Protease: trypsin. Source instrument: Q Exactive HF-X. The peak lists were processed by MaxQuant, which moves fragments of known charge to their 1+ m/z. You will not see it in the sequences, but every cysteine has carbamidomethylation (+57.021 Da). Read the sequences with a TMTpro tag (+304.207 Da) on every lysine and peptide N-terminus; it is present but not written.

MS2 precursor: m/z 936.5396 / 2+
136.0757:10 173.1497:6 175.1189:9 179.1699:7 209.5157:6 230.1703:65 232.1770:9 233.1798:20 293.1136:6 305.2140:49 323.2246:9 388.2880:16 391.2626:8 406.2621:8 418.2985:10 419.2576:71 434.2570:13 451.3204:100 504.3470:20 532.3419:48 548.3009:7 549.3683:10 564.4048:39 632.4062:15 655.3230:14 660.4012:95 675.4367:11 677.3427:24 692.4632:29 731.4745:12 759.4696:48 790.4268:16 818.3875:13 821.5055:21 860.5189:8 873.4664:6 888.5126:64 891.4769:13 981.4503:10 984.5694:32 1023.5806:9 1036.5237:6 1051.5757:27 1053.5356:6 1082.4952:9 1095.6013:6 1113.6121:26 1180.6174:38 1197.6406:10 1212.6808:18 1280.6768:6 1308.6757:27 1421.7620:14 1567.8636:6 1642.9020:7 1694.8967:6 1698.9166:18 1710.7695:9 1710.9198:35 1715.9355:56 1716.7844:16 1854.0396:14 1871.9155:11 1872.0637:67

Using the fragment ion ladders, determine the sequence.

The precursor ion at m/z 936.5396 carries charge 2+, so its neutral mass is 1871.065 Da.

y series, reading in from the C-terminus, initial value water plus a proton (19.018):
y1 451.3204: +432.3026 = K(+304.21)
y2 564.4048: +113.0844 = L/I
y3 692.4632: +128.0584 = Q
y4 821.5055: +129.0423 = E
y5 984.5694: +163.0639 = Y
y6 1113.6121: +129.0427 = E
y7 1212.6808: +99.0687 = V
Remaining mass between the last y ion and MH+: 659.39 = a stretch of undetermined residues

Series: b; read from: N-terminus; start: a proton (1.007):
b1 419.2576: +418.2503 = N with the terminal +304.21
b2 532.3419: +113.0843 = L/I
b3 660.4012: +128.0593 = Q
b4 759.4696: +99.0684 = V
b5 888.5126: +129.0430 = E
b6 1051.5757: +163.0631 = Y
b7 1180.6174: +129.0417 = E
b8 1308.6757: +128.0583 = Q
b9 1421.7620: +113.0863 = L/I
Spacing between the final b ion and MH+ minus water: 432.30 = K(+304.21)

The matching sequence is NLQVEYEQLK, which has a calculated mass of 1871.065 Da. Caveat: nothing in these steps tells L from I.

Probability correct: 0.99
Peak identities:
- 136.0757: imm(Y)
- 293.1136: EY internal
- 305.2140: cleaved tag
- 391.2626: a1
- 419.2576: b1
- 451.3204: y1
- 504.3470: a2
- 532.3419: b2
- 548.3009: y6-H2O 2+
- 564.4048: y2
- 632.4062: a3
- 660.4012: b3
- 675.4367: y3-NH3
- 692.4632: y3
- 731.4745: a4
- 759.4696: b4
- 821.5055: y4
- 860.5189: a5
- 888.5126: b5
- 984.5694: y5
- 1023.5806: a6
- 1051.5757: b6
- 1095.6013: y6-H2O
- 1113.6121: y6
- 1180.6174: b7
- 1212.6808: y7
- 1280.6768: a8
- 1308.6757: b8
- 1421.7620: b9
- 1872.0637: precursor